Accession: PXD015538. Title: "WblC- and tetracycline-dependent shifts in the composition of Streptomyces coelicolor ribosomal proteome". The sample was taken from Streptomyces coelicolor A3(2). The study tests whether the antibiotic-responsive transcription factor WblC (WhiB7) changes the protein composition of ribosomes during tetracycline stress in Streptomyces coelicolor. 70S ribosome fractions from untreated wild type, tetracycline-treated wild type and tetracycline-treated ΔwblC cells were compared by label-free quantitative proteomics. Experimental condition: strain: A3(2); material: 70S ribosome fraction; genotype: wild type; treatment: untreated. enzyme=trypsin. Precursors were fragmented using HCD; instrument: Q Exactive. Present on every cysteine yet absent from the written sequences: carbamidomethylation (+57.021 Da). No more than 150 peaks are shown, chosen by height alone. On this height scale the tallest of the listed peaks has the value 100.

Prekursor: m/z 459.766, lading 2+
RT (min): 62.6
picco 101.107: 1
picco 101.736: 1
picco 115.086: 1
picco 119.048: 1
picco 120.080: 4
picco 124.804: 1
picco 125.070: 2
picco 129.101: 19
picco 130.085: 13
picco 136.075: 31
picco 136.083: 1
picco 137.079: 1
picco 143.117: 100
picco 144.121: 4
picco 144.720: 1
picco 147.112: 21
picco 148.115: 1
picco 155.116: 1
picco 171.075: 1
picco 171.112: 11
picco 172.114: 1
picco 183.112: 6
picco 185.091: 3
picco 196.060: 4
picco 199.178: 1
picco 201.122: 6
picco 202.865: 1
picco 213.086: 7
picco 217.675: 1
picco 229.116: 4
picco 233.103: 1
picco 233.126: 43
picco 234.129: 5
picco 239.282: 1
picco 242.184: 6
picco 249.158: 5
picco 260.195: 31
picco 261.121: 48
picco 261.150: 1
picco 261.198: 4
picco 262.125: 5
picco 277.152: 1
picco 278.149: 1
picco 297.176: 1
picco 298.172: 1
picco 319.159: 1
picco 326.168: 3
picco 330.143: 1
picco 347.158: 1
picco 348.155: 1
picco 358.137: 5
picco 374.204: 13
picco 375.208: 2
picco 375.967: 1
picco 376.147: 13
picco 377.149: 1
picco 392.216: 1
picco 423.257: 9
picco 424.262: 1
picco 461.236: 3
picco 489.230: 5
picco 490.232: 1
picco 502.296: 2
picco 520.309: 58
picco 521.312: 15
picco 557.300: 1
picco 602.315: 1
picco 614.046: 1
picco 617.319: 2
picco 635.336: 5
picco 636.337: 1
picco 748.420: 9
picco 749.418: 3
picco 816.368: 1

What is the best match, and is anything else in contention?
GLLDPYLK [99%]

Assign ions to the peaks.
y1: 147.112
y2: 260.195
y3: 423.257
y4: 520.309
y5: 635.336
y6: 748.420
b2: 171.112
y1-H2O: 129.101
y1-NH3: 130.085
y2-H2O: 242.184
y4-H2O: 502.296
y5-H2O: 617.319
a2: 143.117
int DP-CO: 185.091
int LD-CO: 201.122
int DP: 213.086
int LD: 229.116
int PY-CO: 233.126
int YL-CO: 249.158
int PY: 261.121
int YL: 277.152
int LDP: 326.168
int PYL: 374.204
int DPY: 376.147
int LDPY: 489.230
imm(K): 101.107
imm(Y): 136.075
imm(Y) isotope: 137.079
a2 isotope: 144.121
y1 isotope: 148.115
b2 isotope: 172.114
int PY-CO isotope: 234.129
y2 isotope: 261.198
int PY isotope: 262.125
int PYL isotope: 375.208
int DPY isotope: 377.149
y3 isotope: 424.262
int LDPY isotope: 490.232
y4 isotope: 521.312
y5 isotope: 636.337
y6 isotope: 749.418

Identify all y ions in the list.
y1, y2, y3, y4, y5 and y6.

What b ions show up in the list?
b2.

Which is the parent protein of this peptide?
Lsr2-like protein (SCO3375, Q9X8N1), residues 45 to 52.

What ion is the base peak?
The peak at m/z 143.117 is the ion a2, which here means the first 2 residues (GL), charge 1+, minus CO.